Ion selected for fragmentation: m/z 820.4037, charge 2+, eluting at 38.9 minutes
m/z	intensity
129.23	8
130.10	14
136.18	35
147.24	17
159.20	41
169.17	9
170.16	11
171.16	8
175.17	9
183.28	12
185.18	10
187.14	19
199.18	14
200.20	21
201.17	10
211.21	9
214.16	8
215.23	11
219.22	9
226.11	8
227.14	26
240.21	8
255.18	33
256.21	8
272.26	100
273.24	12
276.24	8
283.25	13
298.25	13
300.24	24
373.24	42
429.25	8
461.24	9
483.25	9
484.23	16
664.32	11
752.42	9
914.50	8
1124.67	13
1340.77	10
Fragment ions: 147.24: y1+, 276.24: y2+, 373.24: y3+, 664.32: y5+, 914.50: y7+, 1124.67: y9+, 1340.77: y11+, 300.24: b2+, 429.25: b3+, 129.23: y1-H2O+, 130.10: y1-NH3+, 483.25: y4-H2O+, 484.23: y4-NH3+, 283.25: b2-NH3+, 272.26: a2+, 136.18: Y immonium
Rank 1: WIESPLSYYQPEK
Conf.: 99%
Chemical formula: C78H110N16O23
Monoisotopic mass: 1638.7930 Da
Share of listed intensity explained: 51%
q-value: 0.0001
From protein: Fatty acid synthase (412815, A0A7M7H069)
Location: 1450-1462
Taxon: Apis mellifera

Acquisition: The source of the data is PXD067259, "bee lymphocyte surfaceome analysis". In terms of species, the sample is from Apis mellifera. Hemolymph hemocytes pelleted, washed with EDTA-DPBS or EDTA-ABC, cell-surface shaving with trypsin 1 h at 37°C, supernatant further digested 16 h, Omix tip cleanup; nano LC (uPAC column) on Orbitrap Exploris 240, 60 min DDA shotgun. Sample details: material: hemocytes; extract: cell-surface tryptic shaving peptides. The digestion used trypsin. The measurements used Orbitrap Exploris 240 as the mass spectrometer and HCD for fragmentation. Fragment tolerance: 0.5 m/z.